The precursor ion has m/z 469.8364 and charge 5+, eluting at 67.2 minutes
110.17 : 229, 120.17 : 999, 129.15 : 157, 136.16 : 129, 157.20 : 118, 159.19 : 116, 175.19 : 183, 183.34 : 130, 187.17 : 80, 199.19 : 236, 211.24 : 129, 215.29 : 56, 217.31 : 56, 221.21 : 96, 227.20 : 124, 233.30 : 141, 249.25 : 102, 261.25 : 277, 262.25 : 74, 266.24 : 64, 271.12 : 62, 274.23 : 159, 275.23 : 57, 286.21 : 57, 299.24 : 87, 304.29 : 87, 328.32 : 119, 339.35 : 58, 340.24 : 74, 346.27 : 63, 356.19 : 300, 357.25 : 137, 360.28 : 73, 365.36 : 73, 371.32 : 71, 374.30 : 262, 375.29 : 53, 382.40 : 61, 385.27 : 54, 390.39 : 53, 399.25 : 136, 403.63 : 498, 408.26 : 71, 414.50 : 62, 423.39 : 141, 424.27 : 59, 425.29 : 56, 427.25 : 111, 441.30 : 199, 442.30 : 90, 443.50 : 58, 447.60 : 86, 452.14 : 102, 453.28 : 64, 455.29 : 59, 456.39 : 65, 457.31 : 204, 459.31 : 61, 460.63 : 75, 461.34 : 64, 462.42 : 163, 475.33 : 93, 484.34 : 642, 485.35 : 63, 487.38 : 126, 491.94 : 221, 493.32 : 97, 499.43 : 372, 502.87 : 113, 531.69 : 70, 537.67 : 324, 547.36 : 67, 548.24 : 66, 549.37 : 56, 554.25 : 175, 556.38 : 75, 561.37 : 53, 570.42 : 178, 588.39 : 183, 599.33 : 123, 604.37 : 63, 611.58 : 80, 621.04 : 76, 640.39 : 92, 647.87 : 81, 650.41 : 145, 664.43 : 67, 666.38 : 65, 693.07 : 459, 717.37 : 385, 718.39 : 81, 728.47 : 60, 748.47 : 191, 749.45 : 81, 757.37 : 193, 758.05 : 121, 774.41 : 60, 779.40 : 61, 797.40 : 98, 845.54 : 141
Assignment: LPYITFPEGSEEHKYLHER
Match confidence: very strong, 99%
Modifications: none
Formula: C108H157N27O32
Precursor error: -1.4 ppm
Intensity explained: 40%
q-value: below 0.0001
Observed mass: 2344.146 Da
Fragment assignments: imm H (110.17) | imm F (120.17) | imm Y (136.16) | y1-H2O (157.20) | y1 (175.19) | b2 (211.24) | y3^2 (221.21) | y2-H2O (286.21) | y2 (304.29) | a3 (346.27) | b3-H2O (356.19) | b3 (374.30) | b3 iso1 (375.29) | y3 (441.30) | b4 (487.38) | y7^2 (491.94) | y13^3 (537.67) | y4 (554.25) | b5-H2O (570.42) | b5 (588.39) | y10^2 (664.43) | y11^2 (693.07) | y5 (717.37) | y5 iso1 (718.39) | y12^2 (757.37) | y6 (845.54)

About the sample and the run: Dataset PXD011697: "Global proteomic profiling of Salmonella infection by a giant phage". Conditions of this sample: organism: Salmonella enterica serovar Typhimurium; material: cells; medium: M9CA medium with glucose. Proteolytic enzyme: trypsin. Mass spectrometer: Orbitrap Fusion Lumos. Fragment tolerance: 0.5 m/z.